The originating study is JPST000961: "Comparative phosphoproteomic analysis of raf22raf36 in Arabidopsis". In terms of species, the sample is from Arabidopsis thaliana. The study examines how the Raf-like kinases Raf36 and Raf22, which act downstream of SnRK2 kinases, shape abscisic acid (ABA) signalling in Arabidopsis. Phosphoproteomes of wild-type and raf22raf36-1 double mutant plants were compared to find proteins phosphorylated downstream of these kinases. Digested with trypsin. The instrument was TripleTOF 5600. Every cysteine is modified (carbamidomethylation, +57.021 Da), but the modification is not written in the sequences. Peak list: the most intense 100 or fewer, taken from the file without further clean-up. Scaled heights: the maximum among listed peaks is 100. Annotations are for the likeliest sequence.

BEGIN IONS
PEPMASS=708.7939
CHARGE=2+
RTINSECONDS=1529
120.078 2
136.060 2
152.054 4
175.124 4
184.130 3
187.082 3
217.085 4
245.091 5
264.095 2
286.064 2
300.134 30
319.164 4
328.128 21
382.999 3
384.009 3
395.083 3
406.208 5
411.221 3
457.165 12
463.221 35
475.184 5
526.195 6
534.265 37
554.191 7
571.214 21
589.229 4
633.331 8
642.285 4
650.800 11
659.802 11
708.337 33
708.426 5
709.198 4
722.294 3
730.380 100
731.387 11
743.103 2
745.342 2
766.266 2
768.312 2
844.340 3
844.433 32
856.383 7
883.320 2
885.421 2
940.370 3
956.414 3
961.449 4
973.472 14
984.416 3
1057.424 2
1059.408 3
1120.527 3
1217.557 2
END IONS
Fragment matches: 406.208 = y4, 463.221 = y5 +G, 534.265 = y6 +A, 633.331 = y7 +V, 730.380 = y8 +P, 844.433 = y9 +N, 973.472 = y10 +E, 1120.527 = y11 +F, 883.320 = b7, 475.184 = b4-H3PO4, 589.229 = b5-H3PO4, 856.383 = b8-H3PO4, 659.802 = p-H3PO4++, 120.078 = imm. F, 731.387 = y8 13C
Call: ES(ph)FENPVAGSGSR
Confidence in the match: very strong, 99%
Mods: phosphorylation on S2; Elemental formula: C55H86N17O25P; Error: +1.0 ppm; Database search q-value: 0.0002; Observed mass: 1415.573 Da; Order not fixed by the main ion series: E1-S2, S10-R13